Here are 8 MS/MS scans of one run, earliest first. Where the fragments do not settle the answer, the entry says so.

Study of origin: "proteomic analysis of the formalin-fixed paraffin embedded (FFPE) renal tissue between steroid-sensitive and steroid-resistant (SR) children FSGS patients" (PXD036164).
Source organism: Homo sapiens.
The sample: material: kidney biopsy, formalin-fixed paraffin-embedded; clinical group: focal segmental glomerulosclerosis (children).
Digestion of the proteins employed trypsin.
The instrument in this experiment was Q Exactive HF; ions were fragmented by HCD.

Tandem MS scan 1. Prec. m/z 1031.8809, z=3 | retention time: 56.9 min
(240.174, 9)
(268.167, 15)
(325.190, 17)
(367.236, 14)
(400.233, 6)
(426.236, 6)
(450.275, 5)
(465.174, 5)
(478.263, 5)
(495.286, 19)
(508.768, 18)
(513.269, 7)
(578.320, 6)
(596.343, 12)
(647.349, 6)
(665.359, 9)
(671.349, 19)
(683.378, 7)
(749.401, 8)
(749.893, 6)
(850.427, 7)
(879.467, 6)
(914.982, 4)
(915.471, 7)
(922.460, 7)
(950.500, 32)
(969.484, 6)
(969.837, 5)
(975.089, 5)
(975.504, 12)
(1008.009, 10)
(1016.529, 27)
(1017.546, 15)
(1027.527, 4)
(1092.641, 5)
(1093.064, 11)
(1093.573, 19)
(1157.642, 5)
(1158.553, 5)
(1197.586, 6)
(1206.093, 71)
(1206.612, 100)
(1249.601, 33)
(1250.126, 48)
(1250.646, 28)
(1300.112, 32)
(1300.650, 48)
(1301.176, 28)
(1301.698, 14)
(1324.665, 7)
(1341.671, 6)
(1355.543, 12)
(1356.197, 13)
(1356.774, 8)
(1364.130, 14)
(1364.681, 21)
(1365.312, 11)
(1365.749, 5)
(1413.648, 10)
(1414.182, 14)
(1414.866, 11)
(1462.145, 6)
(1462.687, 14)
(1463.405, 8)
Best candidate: [+57.0215]-LPVQTSPEGLDAAFIGVPLDTGTSNRPGAR
Estimated probability: 0.70
Other contenders: anything else, probability 0.30
Assignments:
(240.174, 9) a2
(268.167, 15) b2
(325.190, 17) PVQ internal
(367.236, 14) b3
(400.233, 6) y4
(426.236, 6) PVQT internal
(450.275, 5) n/a
(465.174, 5) n/a
(478.263, 5) b4-NH3
(495.286, 19) b4
(508.768, 18) y10²⁺
(513.269, 7) PVQTS internal
(578.320, 6) b5-H2O
(596.343, 12) b5
(647.349, 6) n/a
(665.359, 9) b6-H2O
(671.349, 19) y13²⁺
(683.378, 7) b6
(749.401, 8) y15²⁺
(749.893, 6) n/a
(850.427, 7) n/a
(879.467, 6) y17²⁺
(914.982, 4) y18²⁺
(915.471, 7) y9
(922.460, 7) n/a
(950.500, 32) y19²⁺
(969.484, 6) n/a
(969.837, 5) n/a
(975.089, 5) n/a
(975.504, 12) n/a
(1008.009, 10) y20²⁺
(1016.529, 27) y10
(1017.546, 15) n/a
(1027.527, 4) n/a
(1092.641, 5) n/a
(1093.064, 11) y22²⁺
(1093.573, 19) y22²⁺ 13C
(1157.642, 5) n/a
(1158.553, 5) n/a
(1197.586, 6) y24-NH3²⁺
(1206.093, 71) n/a
(1206.612, 100) n/a
(1249.601, 33) n/a
(1250.126, 48) n/a
(1250.646, 28) n/a
(1300.112, 32) n/a
(1300.650, 48) n/a
(1301.176, 28) n/a
(1301.698, 14) n/a
(1324.665, 7) y13-NH3
(1341.671, 6) y13
(1355.543, 12) n/a
(1356.197, 13) n/a
(1356.774, 8) n/a
(1364.130, 14) n/a
(1364.681, 21) n/a
(1365.312, 11) n/a
(1365.749, 5) n/a
(1413.648, 10) n/a
(1414.182, 14) n/a
(1414.866, 11) n/a
(1462.145, 6) n/a
(1462.687, 14) n/a
(1463.405, 8) n/a

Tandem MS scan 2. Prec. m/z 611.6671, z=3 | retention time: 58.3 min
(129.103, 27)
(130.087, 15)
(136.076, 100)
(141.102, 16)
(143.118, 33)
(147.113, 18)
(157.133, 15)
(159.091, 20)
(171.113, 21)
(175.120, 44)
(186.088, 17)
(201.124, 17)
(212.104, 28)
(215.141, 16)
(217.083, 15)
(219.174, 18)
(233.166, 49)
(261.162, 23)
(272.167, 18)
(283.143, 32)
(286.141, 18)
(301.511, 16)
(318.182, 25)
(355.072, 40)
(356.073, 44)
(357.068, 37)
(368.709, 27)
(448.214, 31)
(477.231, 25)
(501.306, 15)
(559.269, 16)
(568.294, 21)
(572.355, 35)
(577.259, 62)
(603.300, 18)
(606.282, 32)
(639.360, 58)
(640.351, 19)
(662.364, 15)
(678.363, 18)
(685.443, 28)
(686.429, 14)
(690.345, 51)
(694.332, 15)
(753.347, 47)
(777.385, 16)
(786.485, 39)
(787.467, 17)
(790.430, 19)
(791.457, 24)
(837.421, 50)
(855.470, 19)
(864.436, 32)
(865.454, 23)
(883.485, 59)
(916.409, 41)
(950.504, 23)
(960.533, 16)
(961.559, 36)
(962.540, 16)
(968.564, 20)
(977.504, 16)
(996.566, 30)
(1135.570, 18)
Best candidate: [+57.0215]-GTRPGIPFLFLEASDR
Estimated probability: 0.55
Other contenders: anything else, probability 0.45
Assignments:
(129.103, 27) n/a
(130.087, 15) n/a
(136.076, 100) n/a
(141.102, 16) n/a
(143.118, 33) n/a
(147.113, 18) n/a
(157.133, 15) n/a
(159.091, 20) n/a
(171.113, 21) n/a
(175.120, 44) y1
(186.088, 17) n/a
(201.124, 17) n/a
(212.104, 28) n/a
(215.141, 16) n/a
(217.083, 15) n/a
(219.174, 18) n/a
(233.166, 49) n/a
(261.162, 23) n/a
(272.167, 18) n/a
(283.143, 32) n/a
(286.141, 18) n/a
(301.511, 16) n/a
(318.182, 25) n/a
(355.072, 40) n/a
(356.073, 44) n/a
(357.068, 37) n/a
(368.709, 27) b7²⁺
(448.214, 31) y4
(477.231, 25) n/a
(501.306, 15) n/a
(559.269, 16) n/a
(568.294, 21) n/a
(572.355, 35) n/a
(577.259, 62) y5
(603.300, 18) n/a
(606.282, 32) n/a
(639.360, 58) b6
(640.351, 19) n/a
(662.364, 15) n/a
(678.363, 18) n/a
(685.443, 28) n/a
(686.429, 14) n/a
(690.345, 51) y6
(694.332, 15) n/a
(753.347, 47) n/a
(777.385, 16) n/a
(786.485, 39) n/a
(787.467, 17) n/a
(790.430, 19) n/a
(791.457, 24) n/a
(837.421, 50) y7
(855.470, 19) n/a
(864.436, 32) n/a
(865.454, 23) n/a
(883.485, 59) b8
(916.409, 41) n/a
(950.504, 23) y8
(960.533, 16) n/a
(961.559, 36) n/a
(962.540, 16) n/a
(968.564, 20) n/a
(977.504, 16) n/a
(996.566, 30) b9
(1135.570, 18) n/a

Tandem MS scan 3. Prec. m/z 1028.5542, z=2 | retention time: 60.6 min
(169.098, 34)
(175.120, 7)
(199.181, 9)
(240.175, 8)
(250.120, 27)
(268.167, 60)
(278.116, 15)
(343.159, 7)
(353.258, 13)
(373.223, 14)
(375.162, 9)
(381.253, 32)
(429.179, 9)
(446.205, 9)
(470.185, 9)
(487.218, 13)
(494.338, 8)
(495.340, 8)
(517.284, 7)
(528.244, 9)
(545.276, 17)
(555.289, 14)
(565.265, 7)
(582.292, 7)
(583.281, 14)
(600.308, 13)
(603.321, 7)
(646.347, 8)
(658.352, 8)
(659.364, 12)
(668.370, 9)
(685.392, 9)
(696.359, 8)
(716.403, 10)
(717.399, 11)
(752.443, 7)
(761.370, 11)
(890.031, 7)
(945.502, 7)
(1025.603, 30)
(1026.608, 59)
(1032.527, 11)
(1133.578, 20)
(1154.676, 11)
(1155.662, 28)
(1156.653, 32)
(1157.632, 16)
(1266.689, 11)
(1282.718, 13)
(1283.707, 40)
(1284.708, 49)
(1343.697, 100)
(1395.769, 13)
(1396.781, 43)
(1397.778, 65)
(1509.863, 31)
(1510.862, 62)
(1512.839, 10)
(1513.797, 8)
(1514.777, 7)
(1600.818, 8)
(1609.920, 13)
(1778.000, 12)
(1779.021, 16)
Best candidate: ILNN[+0.9840]SGLPITSAIDLEDAAK
Estimated probability: 0.45
Other contenders: ILN[+0.9840]NSGLPITSAIDLEDAAK, probability 0.40
The site of the modification is ambiguous.
Source protein: Succinate--CoA ligase [GDP-forming] subunit beta, mitochondrial (SUCLG2, Q96I99)
Assignments for the first candidate:
(169.098, 34) n/a
(175.120, 7) n/a
(199.181, 9) a2
(240.175, 8) n/a
(250.120, 27) n/a
(268.167, 60) n/a
(278.116, 15) n/a
(343.159, 7) n/a
(353.258, 13) n/a
(373.223, 14) n/a
(375.162, 9) n/a
(381.253, 32) n/a
(429.179, 9) n/a
(446.205, 9) n/a
(470.185, 9) n/a
(487.218, 13) n/a
(494.338, 8) n/a
(495.340, 8) n/a
(517.284, 7) n/a
(528.244, 9) n/a
(545.276, 17) n/a
(555.289, 14) n/a
(565.265, 7) n/a
(582.292, 7) b6-H2O
(583.281, 14) b6-NH3
(600.308, 13) b6
(603.321, 7) n/a
(646.347, 8) y6
(658.352, 8) n/a
(659.364, 12) n/a
(668.370, 9) n/a
(685.392, 9) n/a
(696.359, 8) b7-NH3
(716.403, 10) n/a
(717.399, 11) n/a
(752.443, 7) n/a
(761.370, 11) y7
(890.031, 7) n/a
(945.502, 7) y9
(1025.603, 30) n/a
(1026.608, 59) n/a
(1032.527, 11) y10
(1133.578, 20) y11
(1154.676, 11) n/a
(1155.662, 28) n/a
(1156.653, 32) n/a
(1157.632, 16) n/a
(1266.689, 11) n/a
(1282.718, 13) n/a
(1283.707, 40) n/a
(1284.708, 49) n/a
(1343.697, 100) y13
(1395.769, 13) n/a
(1396.781, 43) n/a
(1397.778, 65) n/a
(1509.863, 31) n/a
(1510.862, 62) n/a
(1512.839, 10) n/a
(1513.797, 8) y15
(1514.777, 7) n/a
(1600.818, 8) y16
(1609.920, 13) n/a
(1778.000, 12) n/a
(1779.021, 16) n/a

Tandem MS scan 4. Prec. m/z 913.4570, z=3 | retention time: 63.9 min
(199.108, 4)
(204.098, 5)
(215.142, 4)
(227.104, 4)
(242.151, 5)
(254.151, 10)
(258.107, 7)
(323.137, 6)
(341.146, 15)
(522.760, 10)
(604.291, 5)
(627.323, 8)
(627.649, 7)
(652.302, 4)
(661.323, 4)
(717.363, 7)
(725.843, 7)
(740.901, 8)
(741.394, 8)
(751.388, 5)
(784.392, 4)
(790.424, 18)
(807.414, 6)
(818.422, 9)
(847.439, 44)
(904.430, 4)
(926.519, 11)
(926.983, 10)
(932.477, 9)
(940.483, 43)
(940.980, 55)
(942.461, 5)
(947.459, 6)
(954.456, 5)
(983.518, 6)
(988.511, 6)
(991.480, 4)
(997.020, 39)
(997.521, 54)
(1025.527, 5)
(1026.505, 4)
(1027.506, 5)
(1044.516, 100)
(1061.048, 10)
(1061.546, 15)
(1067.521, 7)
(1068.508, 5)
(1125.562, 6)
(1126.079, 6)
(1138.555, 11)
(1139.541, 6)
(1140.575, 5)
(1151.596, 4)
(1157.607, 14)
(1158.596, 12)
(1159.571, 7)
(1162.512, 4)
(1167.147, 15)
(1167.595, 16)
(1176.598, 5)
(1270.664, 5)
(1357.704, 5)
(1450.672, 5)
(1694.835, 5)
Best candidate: FPH[+57.0215]LQNC[+57.0215]LAGGESLLPETLENWR
Estimated probability: 0.25
Other contenders: [+57.0215]-FPHLQNC[+57.0215]LAGGESLLPETLENWR, probability 0.10; anything else, probability 0.65
The site of the modification is ambiguous.
Assignments for the first candidate:
(199.108, 4) n/a
(204.098, 5) n/a
(215.142, 4) n/a
(227.104, 4) n/a
(242.151, 5) LAG internal
(254.151, 10) n/a
(258.107, 7) n/a
(323.137, 6) n/a
(341.146, 15) n/a
(522.760, 10) y8²⁺
(604.291, 5) y4
(627.323, 8) y10-NH3²⁺
(627.649, 7) n/a
(652.302, 4) n/a
(661.323, 4) n/a
(717.363, 7) y5
(725.843, 7) b13-H2O²⁺
(740.901, 8) n/a
(741.394, 8) n/a
(751.388, 5) n/a
(784.392, 4) n/a
(790.424, 18) n/a
(807.414, 6) n/a
(818.422, 9) y6
(847.439, 44) n/a
(904.430, 4) n/a
(926.519, 11) n/a
(926.983, 10) n/a
(932.477, 9) n/a
(940.483, 43) n/a
(940.980, 55) n/a
(942.461, 5) n/a
(947.459, 6) y7
(954.456, 5) n/a
(983.518, 6) n/a
(988.511, 6) n/a
(991.480, 4) n/a
(997.020, 39) n/a
(997.521, 54) n/a
(1025.527, 5) n/a
(1026.505, 4) y8-H2O
(1027.506, 5) y8-H2O 13C
(1044.516, 100) y8
(1061.048, 10) n/a
(1061.546, 15) n/a
(1067.521, 7) b8
(1068.508, 5) n/a
(1125.562, 6) n/a
(1126.079, 6) n/a
(1138.555, 11) b9
(1139.541, 6) n/a
(1140.575, 5) y9-NH3
(1151.596, 4) n/a
(1157.607, 14) y9
(1158.596, 12) n/a
(1159.571, 7) n/a
(1162.512, 4) n/a
(1167.147, 15) n/a
(1167.595, 16) n/a
(1176.598, 5) n/a
(1270.664, 5) y10
(1357.704, 5) y11
(1450.672, 5) b13-H2O
(1694.835, 5) b15

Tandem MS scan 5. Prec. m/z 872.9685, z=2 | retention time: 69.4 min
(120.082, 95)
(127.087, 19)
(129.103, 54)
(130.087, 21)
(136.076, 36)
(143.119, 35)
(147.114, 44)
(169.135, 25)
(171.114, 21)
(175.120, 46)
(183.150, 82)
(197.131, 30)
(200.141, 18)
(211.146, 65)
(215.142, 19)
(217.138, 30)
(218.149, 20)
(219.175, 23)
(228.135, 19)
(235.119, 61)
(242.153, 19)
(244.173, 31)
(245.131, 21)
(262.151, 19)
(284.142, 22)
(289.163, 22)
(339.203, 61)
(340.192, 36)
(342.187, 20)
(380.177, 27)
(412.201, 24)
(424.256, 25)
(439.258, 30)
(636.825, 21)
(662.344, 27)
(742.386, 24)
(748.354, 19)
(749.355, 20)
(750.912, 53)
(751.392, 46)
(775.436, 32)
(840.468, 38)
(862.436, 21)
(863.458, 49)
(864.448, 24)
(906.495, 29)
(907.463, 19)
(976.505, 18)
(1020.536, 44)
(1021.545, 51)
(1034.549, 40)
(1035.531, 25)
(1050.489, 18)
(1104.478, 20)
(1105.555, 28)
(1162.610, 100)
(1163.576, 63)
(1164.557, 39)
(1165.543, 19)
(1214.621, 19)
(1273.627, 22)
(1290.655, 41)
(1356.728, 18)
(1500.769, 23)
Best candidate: MLPLQGAQMLQMLE[+14.0157]K
Estimated probability: 0.80
Other contenders: anything else, probability 0.20
Assignments:
(120.082, 95) n/a
(127.087, 19) n/a
(129.103, 54) y1-H2O
(130.087, 21) y1-NH3
(136.076, 36) n/a
(143.119, 35) n/a
(147.114, 44) y1
(169.135, 25) n/a
(171.114, 21) n/a
(175.120, 46) n/a
(183.150, 82) n/a
(197.131, 30) n/a
(200.141, 18) n/a
(211.146, 65) n/a
(215.142, 19) n/a
(217.138, 30) a2
(218.149, 20) n/a
(219.175, 23) n/a
(228.135, 19) n/a
(235.119, 61) n/a
(242.153, 19) n/a
(244.173, 31) n/a
(245.131, 21) b2
(262.151, 19) n/a
(284.142, 22) n/a
(289.163, 22) n/a
(339.203, 61) PLQ internal
(340.192, 36) n/a
(342.187, 20) b3
(380.177, 27) n/a
(412.201, 24) n/a
(424.256, 25) n/a
(439.258, 30) n/a
(636.825, 21) y11-H2O²⁺
(662.344, 27) y5
(742.386, 24) y13-NH3²⁺
(748.354, 19) n/a
(749.355, 20) n/a
(750.912, 53) y13²⁺
(751.392, 46) n/a
(775.436, 32) y6
(840.468, 38) n/a
(862.436, 21) n/a
(863.458, 49) n/a
(864.448, 24) prec-NH3²⁺
(906.495, 29) y7
(907.463, 19) n/a
(976.505, 18) n/a
(1020.536, 44) n/a
(1021.545, 51) n/a
(1034.549, 40) y8
(1035.531, 25) n/a
(1050.489, 18) n/a
(1104.478, 20) n/a
(1105.555, 28) y9
(1162.610, 100) y10
(1163.576, 63) n/a
(1164.557, 39) n/a
(1165.543, 19) n/a
(1214.621, 19) n/a
(1273.627, 22) y11-NH3
(1290.655, 41) y11
(1356.728, 18) n/a
(1500.769, 23) y13

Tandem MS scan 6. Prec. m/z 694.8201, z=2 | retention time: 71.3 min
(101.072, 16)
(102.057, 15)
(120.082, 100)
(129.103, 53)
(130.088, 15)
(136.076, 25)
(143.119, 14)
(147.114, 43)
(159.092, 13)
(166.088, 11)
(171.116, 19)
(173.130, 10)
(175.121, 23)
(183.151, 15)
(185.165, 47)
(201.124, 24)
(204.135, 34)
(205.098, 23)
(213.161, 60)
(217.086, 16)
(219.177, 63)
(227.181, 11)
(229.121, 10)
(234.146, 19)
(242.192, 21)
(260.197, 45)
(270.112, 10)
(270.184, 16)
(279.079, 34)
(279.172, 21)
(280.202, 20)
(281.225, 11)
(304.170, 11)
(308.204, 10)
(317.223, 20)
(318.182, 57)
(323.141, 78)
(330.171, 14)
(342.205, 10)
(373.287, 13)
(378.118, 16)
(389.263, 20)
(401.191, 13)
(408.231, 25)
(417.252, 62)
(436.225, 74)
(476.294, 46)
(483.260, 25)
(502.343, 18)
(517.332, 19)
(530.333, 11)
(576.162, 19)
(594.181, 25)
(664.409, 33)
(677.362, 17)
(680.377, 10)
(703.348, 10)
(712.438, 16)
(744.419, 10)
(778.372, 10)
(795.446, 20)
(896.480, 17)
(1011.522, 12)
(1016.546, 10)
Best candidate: C[+39.9949]YADTMFSLLGK
Estimated probability: 0.70
Other contenders: anything else, probability 0.30
Assignments:
(101.072, 16) n/a
(102.057, 15) n/a
(120.082, 100) immonium F
(129.103, 53) y1-H2O
(130.088, 15) y1-NH3
(136.076, 25) immonium Y
(143.119, 14) n/a
(147.114, 43) y1
(159.092, 13) n/a
(166.088, 11) n/a
(171.116, 19) n/a
(173.130, 10) n/a
(175.121, 23) n/a
(183.151, 15) n/a
(185.165, 47) n/a
(201.124, 24) n/a
(204.135, 34) y2
(205.098, 23) n/a
(213.161, 60) n/a
(217.086, 16) n/a
(219.177, 63) n/a
(227.181, 11) n/a
(229.121, 10) n/a
(234.146, 19) n/a
(242.192, 21) n/a
(260.197, 45) n/a
(270.112, 10) n/a
(270.184, 16) n/a
(279.079, 34) a2
(279.172, 21) n/a
(280.202, 20) n/a
(281.225, 11) n/a
(304.170, 11) n/a
(308.204, 10) n/a
(317.223, 20) y3
(318.182, 57) n/a
(323.141, 78) n/a
(330.171, 14) n/a
(342.205, 10) n/a
(373.287, 13) n/a
(378.118, 16) b3
(389.263, 20) n/a
(401.191, 13) n/a
(408.231, 25) n/a
(417.252, 62) n/a
(436.225, 74) n/a
(476.294, 46) n/a
(483.260, 25) n/a
(502.343, 18) n/a
(517.332, 19) y5
(530.333, 11) n/a
(576.162, 19) n/a
(594.181, 25) b5
(664.409, 33) y6
(677.362, 17) n/a
(680.377, 10) n/a
(703.348, 10) n/a
(712.438, 16) n/a
(744.419, 10) n/a
(778.372, 10) n/a
(795.446, 20) y7
(896.480, 17) y8
(1011.522, 12) y9
(1016.546, 10) n/a

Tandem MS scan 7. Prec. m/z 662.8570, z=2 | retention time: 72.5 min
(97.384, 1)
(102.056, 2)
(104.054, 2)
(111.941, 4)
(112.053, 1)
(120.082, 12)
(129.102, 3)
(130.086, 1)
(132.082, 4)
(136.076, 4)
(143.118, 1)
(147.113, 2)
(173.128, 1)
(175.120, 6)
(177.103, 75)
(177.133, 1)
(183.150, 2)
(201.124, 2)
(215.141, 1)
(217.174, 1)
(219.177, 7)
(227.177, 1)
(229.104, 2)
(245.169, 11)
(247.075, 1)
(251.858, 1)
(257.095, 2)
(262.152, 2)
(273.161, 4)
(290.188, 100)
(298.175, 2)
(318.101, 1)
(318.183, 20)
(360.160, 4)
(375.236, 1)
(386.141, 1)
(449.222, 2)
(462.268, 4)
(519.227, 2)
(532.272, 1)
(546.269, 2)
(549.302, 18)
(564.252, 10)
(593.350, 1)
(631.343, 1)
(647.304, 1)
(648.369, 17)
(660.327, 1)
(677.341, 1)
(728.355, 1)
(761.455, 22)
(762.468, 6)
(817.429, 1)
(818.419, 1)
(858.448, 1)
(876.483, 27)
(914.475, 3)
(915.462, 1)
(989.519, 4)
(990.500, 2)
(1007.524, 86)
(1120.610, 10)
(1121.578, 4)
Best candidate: [+57.0215]-FIMDLVSSLSR
Estimated probability: 0.85
Other contenders: anything else, probability 0.15
PTMs: carbamidomethylation on the N-terminus; Source protein: Neprilysin (MME, P08473); Order not fixed by the main ion series: none
Assignments:
(97.384, 1) n/a
(102.056, 2) n/a
(104.054, 2) immonium M
(111.941, 4) n/a
(112.053, 1) n/a
(120.082, 12) immonium F
(129.102, 3) n/a
(130.086, 1) n/a
(132.082, 4) n/a
(136.076, 4) n/a
(143.118, 1) n/a
(147.113, 2) n/a
(173.128, 1) SL-CO internal
(175.120, 6) y1
(177.103, 75) a1
(177.133, 1) n/a
(183.150, 2) n/a
(201.124, 2) SL internal
(215.141, 1) n/a
(217.174, 1) n/a
(219.177, 7) n/a
(227.177, 1) n/a
(229.104, 2) n/a
(245.169, 11) n/a
(247.075, 1) MD internal
(251.858, 1) n/a
(257.095, 2) n/a
(262.152, 2) y2
(273.161, 4) n/a
(290.188, 100) a2
(298.175, 2) n/a
(318.101, 1) n/a
(318.183, 20) b2
(360.160, 4) IMD internal
(375.236, 1) y3
(386.141, 1) n/a
(449.222, 2) b3
(462.268, 4) y4
(519.227, 2) n/a
(532.272, 1) y5-NH3
(546.269, 2) n/a
(549.302, 18) y5
(564.252, 10) b4
(593.350, 1) n/a
(631.343, 1) y6-NH3
(647.304, 1) n/a
(648.369, 17) y6
(660.327, 1) n/a
(677.341, 1) b5
(728.355, 1) n/a
(761.455, 22) y7
(762.468, 6) n/a
(817.429, 1) n/a
(818.419, 1) n/a
(858.448, 1) n/a
(876.483, 27) y8
(914.475, 3) n/a
(915.462, 1) n/a
(989.519, 4) y9-H2O
(990.500, 2) y9-NH3
(1007.524, 86) y9
(1120.610, 10) y10
(1121.578, 4) n/a

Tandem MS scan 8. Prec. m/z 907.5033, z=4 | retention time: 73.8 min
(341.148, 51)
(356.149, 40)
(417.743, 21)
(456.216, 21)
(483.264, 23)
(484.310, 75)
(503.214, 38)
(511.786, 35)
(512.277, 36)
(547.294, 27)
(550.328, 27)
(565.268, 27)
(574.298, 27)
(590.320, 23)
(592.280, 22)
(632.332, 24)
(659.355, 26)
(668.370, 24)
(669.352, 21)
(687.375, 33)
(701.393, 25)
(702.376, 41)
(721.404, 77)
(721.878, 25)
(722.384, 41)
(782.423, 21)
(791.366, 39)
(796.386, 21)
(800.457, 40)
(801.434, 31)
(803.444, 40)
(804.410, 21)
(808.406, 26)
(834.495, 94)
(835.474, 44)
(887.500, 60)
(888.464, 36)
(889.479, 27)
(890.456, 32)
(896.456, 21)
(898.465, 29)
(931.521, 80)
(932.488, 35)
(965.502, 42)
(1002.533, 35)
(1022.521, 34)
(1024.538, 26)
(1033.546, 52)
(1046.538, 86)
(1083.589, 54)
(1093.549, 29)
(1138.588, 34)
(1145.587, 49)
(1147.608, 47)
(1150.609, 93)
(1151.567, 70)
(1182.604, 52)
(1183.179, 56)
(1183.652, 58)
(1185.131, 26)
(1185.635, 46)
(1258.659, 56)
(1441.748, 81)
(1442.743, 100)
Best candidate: HVTVIGGGLMGAGIAQVAAATGHTVVLVDQTE[+14.0157]DILAK
Estimated probability: 0.20
Other contenders: HVTVIGGGLMGAGIAQVAAATGHTVVLVDQTED[+14.0157]ILAK, probability 0.15; HVTVIGGGLMGAGIAQVAAATGHTVVLVDQTEDILAK[+14.0157], probability 0.05; anything else, probability 0.60
The site of the modification is ambiguous.
Assignments for the first candidate:
(341.148, 51) n/a
(356.149, 40) n/a
(417.743, 21) b9²⁺
(456.216, 21) n/a
(483.264, 23) b10²⁺
(484.310, 75) n/a
(503.214, 38) n/a
(511.786, 35) b11²⁺
(512.277, 36) n/a
(547.294, 27) b12²⁺
(550.328, 27) b5
(565.268, 27) n/a
(574.298, 27) n/a
(590.320, 23) n/a
(592.280, 22) n/a
(632.332, 24) n/a
(659.355, 26) n/a
(668.370, 24) n/a
(669.352, 21) n/a
(687.375, 33) n/a
(701.393, 25) n/a
(702.376, 41) n/a
(721.404, 77) b8
(721.878, 25) n/a
(722.384, 41) n/a
(782.423, 21) n/a
(791.366, 39) n/a
(796.386, 21) n/a
(800.457, 40) n/a
(801.434, 31) n/a
(803.444, 40) y7
(804.410, 21) n/a
(808.406, 26) n/a
(834.495, 94) b9
(835.474, 44) n/a
(887.500, 60) n/a
(888.464, 36) n/a
(889.479, 27) n/a
(890.456, 32) n/a
(896.456, 21) n/a
(898.465, 29) n/a
(931.521, 80) y8
(932.488, 35) n/a
(965.502, 42) n/a
(1002.533, 35) n/a
(1022.521, 34) n/a
(1024.538, 26) y20-H2O²⁺
(1033.546, 52) y20²⁺
(1046.538, 86) y9
(1083.589, 54) n/a
(1093.549, 29) n/a
(1138.588, 34) y22-NH3²⁺
(1145.587, 49) y10
(1147.608, 47) n/a
(1150.609, 93) b13
(1151.567, 70) n/a
(1182.604, 52) n/a
(1183.179, 56) n/a
(1183.652, 58) n/a
(1185.131, 26) b26²⁺
(1185.635, 46) b26²⁺ 13C
(1258.659, 56) n/a
(1441.748, 81) n/a
(1442.743, 100) n/a